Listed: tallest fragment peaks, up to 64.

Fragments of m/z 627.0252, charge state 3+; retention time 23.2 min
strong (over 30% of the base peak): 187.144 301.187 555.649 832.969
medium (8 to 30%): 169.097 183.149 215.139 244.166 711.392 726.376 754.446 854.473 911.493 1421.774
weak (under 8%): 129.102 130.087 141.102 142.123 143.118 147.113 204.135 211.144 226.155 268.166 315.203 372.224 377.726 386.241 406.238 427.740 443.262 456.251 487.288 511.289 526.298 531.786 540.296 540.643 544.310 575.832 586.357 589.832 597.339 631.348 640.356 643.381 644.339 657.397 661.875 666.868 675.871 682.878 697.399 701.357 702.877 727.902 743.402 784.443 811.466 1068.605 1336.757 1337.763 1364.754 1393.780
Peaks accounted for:
y1-H2O 129.102
y1-NH3 130.087
PA-CO internal 141.102
y1 147.113
PA internal 169.097
IP-CO internal 183.149
a2 187.144
IP internal 211.144
b2 215.139
y2-H2O 226.155
y2 244.166
PAV internal 268.166
y3 315.203
y8 2+ 377.726
y4 386.241
b7 2+ 406.238
y5 487.288
PAVTAA internal 511.289
y10-NH3 2+ 526.298
y15 3+ 555.649
y6 586.357
PITRE internal 597.339
y7 657.397
PITREE internal 726.376
y13 2+ 727.902
y8 754.446
y14 2+ 784.443
b7 811.466
y15 2+ 832.969
y10 1068.605
Likeliest peptide: TIPITREEK(+57.02)PAVTAAPK
Reliability: 45%
Lower-ranked matches: TIPITREE(+57.02)KPAVTAAPK (30%)
Too few site-determining ions to place the modification firmly.

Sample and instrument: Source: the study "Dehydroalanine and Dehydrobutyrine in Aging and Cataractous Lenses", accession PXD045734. The sample material stems from Homo sapiens. Conditions of this sample: material: lens fiber cells; extract: urea-insoluble fraction. Proteins were subjected to digestion with trypsin. The peptide ions were fragmented by HCD; the mass spectrometer was Q Exactive.